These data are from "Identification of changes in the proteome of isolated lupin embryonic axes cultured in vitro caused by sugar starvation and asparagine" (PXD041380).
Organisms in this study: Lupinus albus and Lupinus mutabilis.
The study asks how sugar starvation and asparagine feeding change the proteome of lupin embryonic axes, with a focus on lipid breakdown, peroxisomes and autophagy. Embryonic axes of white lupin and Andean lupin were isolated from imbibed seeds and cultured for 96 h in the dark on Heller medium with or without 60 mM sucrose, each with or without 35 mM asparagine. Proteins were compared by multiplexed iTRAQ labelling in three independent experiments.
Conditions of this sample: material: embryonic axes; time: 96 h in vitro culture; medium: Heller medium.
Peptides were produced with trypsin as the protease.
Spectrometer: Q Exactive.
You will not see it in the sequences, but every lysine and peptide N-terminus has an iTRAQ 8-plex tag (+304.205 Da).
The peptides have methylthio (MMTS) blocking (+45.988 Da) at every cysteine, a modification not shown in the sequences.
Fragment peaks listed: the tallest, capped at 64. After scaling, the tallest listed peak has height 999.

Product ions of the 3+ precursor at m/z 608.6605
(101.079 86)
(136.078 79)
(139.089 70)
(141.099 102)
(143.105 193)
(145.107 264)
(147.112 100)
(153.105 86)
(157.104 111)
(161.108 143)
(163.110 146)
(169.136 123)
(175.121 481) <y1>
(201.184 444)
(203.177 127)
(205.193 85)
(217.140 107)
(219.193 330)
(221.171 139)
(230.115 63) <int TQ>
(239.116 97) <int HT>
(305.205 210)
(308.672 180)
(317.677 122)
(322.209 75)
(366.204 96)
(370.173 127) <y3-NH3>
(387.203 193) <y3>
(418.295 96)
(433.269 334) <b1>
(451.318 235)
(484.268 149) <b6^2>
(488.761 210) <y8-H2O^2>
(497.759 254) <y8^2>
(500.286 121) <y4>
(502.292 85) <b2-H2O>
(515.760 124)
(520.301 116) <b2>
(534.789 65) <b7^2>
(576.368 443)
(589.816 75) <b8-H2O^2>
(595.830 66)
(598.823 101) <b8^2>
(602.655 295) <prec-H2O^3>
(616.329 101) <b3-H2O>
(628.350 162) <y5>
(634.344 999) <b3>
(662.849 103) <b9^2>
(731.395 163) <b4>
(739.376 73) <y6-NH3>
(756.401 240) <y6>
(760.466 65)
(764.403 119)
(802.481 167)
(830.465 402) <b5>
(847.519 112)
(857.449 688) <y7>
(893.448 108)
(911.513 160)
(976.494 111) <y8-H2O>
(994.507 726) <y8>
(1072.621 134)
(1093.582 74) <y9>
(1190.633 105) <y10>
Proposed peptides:
1) QSNPVHTQQLPDR | firm, 99%
PTMs: only the fixed ones; Monoisotopic mass: 1822.9593 Da; Precursor mass error: +0.2 ppm; Cleavages seen: 11 of 12; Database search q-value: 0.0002; Precursor neutral mass: 1822.960 Da